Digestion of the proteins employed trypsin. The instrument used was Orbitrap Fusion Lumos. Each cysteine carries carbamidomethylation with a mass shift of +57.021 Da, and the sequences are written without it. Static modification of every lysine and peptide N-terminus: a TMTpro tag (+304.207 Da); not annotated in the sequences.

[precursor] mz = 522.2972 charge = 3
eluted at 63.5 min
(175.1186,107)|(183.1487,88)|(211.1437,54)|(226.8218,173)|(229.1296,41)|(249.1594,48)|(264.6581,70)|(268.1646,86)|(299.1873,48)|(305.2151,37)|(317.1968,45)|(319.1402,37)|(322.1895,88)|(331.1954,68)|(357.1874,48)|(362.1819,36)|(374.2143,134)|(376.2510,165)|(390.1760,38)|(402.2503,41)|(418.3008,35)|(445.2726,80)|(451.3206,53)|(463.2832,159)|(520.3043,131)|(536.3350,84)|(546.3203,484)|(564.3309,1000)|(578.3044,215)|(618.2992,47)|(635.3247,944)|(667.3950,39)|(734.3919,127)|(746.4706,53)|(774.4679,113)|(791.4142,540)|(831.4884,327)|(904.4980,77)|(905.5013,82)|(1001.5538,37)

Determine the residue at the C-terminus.
Arginine, symbol R.

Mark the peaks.
175.1186 [y1], 183.1487 [internal PL-CO], 211.1437 [internal PL], 229.1296 [y2-NH3], 268.1646 [internal PLG], 305.2151 [intact tag], 317.1968 [y3], 319.1402 [internal GGFG], 357.1874 [y4-NH3], 374.2143 [y4], 376.2510 [b1], 445.2726 [b2-H2O], 463.2832 [b2], 536.3350 [a3], 546.3203 [b3-H2O], 564.3309 [b3], 578.3044 [y6], 618.2992 [y7-NH3], 635.3247 [y7], 734.3919 [y8], 746.4706 [a5], 774.4679 [b5], 791.4142 [y9], 831.4884 [b6], 904.4980 [y10], 905.5013 [y10 M+1], 1001.5538 [y11]

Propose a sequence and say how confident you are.
1. ASTPLGVGGFGAAR (0.99)

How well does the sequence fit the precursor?
Calculated m/z: 522.2971; error: +0.2 ppm.

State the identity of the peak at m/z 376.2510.
Ion: b1. m/z: 376.2510. Corresponds to the first residue (A), charge 1+.

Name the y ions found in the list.
y1, y3, y4, y6, y7, y8, y9, y10 and y11.